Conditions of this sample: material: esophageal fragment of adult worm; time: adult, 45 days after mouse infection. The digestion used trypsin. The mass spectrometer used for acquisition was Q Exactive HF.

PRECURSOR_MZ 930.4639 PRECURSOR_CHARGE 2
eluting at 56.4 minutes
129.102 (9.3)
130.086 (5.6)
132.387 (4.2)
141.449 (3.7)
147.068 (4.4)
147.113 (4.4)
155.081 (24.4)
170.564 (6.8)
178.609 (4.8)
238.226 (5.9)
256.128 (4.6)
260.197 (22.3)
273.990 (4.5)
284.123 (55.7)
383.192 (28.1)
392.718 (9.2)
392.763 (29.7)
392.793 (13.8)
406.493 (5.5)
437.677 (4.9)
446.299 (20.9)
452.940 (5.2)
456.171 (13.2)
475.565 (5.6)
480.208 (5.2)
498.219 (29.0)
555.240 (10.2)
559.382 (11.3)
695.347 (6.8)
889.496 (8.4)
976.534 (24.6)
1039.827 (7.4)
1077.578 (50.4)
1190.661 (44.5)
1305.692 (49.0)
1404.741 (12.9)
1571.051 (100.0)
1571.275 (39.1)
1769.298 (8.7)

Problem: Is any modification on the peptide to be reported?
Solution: No reportable modification.

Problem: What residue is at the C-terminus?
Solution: Lysine, i.e. K.

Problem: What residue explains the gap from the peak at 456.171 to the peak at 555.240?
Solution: The observed gap, 99.069, agrees with the residue mass of valine (V), 99.068.

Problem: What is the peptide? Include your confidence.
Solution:
- GDPGEVDLTSDQSISVIK: very strong

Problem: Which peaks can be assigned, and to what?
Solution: 129.102 y1-H2O, 130.086 y1-NH3, 147.113 y1, 260.197 y2, 284.123 internal-PGE, 383.192 internal-PGEV, 446.299 y4, 456.171 b5, 498.219 internal-PGEVD, 555.240 b6, 559.382 y5, 889.496 y8, 976.534 y9, 1077.578 y10, 1190.661 y11, 1305.692 y12

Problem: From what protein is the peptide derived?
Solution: Endostatin domain-containing protein (A0A3Q0KKZ7), residues 333 to 350; number of other genes with the same peptide: 1.

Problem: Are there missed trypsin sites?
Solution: No missed cleavages.